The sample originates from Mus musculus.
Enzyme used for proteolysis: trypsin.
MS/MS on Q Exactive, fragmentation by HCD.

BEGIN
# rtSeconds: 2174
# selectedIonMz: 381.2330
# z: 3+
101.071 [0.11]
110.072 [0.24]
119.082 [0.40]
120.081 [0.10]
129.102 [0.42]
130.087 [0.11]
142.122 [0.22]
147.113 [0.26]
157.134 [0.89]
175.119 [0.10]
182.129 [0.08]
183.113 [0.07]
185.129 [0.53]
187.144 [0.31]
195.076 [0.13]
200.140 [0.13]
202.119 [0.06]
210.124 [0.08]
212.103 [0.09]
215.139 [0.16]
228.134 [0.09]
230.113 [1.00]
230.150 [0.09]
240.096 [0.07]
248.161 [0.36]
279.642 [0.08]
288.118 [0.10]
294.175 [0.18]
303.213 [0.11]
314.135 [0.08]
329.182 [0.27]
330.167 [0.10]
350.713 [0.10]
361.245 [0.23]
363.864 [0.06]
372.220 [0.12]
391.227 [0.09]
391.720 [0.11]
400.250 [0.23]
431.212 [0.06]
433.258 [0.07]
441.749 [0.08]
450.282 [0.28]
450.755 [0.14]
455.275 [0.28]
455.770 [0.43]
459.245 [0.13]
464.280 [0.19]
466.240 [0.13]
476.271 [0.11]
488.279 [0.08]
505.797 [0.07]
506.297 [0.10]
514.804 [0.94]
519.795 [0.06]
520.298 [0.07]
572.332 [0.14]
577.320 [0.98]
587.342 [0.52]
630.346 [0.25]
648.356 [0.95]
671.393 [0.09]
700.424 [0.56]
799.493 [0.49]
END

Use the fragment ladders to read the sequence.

The precursor, m/z 381.2330 with charge state 3+, has neutral mass 1140.677 Da.

y-ion series, C-terminus onward, starting at 19.018 (water plus a proton):
y1 147.113: +128.095 = K
y2 303.213: +156.100 = R
y3 450.282: +147.069 = F
y4 587.342: +137.060 = H
y5 700.424: +113.082 = L/I
y6 799.493: +99.069 = V
Final y -> MH+: 342.19 = a gap, perhaps R + W

The steps fix {342.19}VLHFRK, where a mass stands for residues that they leave open. L = Leu or Ile.

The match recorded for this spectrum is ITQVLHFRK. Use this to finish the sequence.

Gap 342.19 -> ITQ (342.190)
Peptide mass: 1140.677 Da (calculated).

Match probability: 0.99
Peak annotations:
- y1 +K, 147.113
- y2 +R, 303.213
- y3 +F, 450.282
- y4 +H, 587.342
- y4²⁺, 294.175
- y5 +L, 700.424
- y5²⁺, 350.713
- y6 +V, 799.493
- y6²⁺, 400.250
- y7²⁺ +Q, 464.280
- y8²⁺ +T, 514.804
- b2 +IT, 215.139
- y1-H2O, 129.102
- y1-NH3, 130.087
- y3-NH3, 433.258
- y7-NH3²⁺, 455.770
- y8-H2O²⁺, 505.797
- a2, 187.144
- int. TQV, 329.182
- imm. Q, 101.071
- imm. H, 110.072
- imm. F, 120.081
Likely co-fragmented peptide: LATDLTK [z=2] - b2 185.129, y2 248.161, y3 361.245, y4 476.271, y5 577.320, y6 648.356